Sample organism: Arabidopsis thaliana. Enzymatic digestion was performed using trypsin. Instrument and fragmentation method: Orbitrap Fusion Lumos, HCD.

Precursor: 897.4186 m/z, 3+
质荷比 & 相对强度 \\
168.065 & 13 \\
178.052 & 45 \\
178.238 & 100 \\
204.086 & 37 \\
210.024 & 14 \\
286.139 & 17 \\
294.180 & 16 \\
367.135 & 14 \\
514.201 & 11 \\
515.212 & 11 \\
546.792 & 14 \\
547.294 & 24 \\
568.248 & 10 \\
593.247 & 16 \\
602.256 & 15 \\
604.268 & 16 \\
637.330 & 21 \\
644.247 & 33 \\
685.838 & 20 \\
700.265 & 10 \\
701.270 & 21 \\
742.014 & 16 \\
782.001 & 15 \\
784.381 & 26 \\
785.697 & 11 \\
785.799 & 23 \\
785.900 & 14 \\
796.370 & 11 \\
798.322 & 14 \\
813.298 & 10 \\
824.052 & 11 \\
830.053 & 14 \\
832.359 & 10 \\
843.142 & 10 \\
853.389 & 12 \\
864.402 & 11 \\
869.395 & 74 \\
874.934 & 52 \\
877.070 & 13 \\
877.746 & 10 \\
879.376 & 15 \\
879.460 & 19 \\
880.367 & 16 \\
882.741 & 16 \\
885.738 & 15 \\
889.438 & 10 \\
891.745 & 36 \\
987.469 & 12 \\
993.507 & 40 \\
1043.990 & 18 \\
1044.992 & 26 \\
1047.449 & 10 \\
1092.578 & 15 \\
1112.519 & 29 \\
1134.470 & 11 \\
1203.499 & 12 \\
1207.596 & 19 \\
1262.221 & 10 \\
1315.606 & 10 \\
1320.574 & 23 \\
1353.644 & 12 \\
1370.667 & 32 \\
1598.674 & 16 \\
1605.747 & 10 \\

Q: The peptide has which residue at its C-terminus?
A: Lysine, K.

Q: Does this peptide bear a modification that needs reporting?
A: No reportable modification.

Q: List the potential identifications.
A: TTTYHNNSQSSVYDVNNKNQTFK
Chance of being right: 99%

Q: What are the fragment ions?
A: 294.18 is y2+; 637.33 is y5+; 879.46 is y7+; 993.51 is y8+; 1092.58 is y9+; 546.79 is y9++; 1207.60 is y10+; 1370.67 is y11+; 685.84 is y11++; 1043.99 is y18++; 1112.52 is y19++; 796.37 is y20+++; 830.05 is y21+++; 604.27 is b5+; 832.36 is b7+; 1047.45 is b9+; 1134.47 is b10+; 1320.57 is b12+; 1598.67 is b14+; 1353.64 is y11-NH3+; 286.14 is b3-H2O+; 1203.50 is b11-H2O+; 602.26 is b11-H2O++; 891.75 is parent-NH3+++